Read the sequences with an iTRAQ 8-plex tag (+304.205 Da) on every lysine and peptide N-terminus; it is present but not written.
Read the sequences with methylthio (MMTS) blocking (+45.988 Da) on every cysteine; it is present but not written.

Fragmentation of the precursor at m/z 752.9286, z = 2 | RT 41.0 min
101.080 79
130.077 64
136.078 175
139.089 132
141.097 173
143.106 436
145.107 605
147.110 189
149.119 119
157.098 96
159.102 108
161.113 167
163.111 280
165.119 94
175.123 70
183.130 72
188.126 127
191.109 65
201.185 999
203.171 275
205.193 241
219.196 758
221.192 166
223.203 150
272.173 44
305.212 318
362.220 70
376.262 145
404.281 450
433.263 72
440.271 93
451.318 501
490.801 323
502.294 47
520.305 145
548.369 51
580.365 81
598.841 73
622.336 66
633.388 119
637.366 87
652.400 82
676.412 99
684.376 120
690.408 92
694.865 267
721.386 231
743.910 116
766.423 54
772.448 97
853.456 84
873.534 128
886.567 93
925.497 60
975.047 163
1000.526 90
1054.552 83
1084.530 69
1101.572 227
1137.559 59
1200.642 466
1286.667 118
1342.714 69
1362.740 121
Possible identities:
  VTFSGEEK (99%)
Elemental formula: C53[13C]14H109N15[15N]2O21
Bond coverage: 6 of 7
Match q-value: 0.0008
Protein match: Uncharacterized protein (LLUT_LOCUS5338, A0AAV1W517)
Observed mass: 1503.843 Da
Interpreted peaks: 451.318 y1 | 580.365 y2 | 766.423 y4 | 853.456 y5 | 1000.526 y6 | 1101.572 y7 | 404.281 b1 | 652.400 b3 | 925.497 b6 | 305.212 whole tag

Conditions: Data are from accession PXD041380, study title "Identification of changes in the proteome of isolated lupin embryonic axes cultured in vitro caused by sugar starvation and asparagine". The study covers Lupinus albus and Lupinus mutabilis. Sample conditions: material: embryonic axes; time: 96 h in vitro culture; medium: Heller medium. Protein cleavage by trypsin. The instrument was Q Exactive.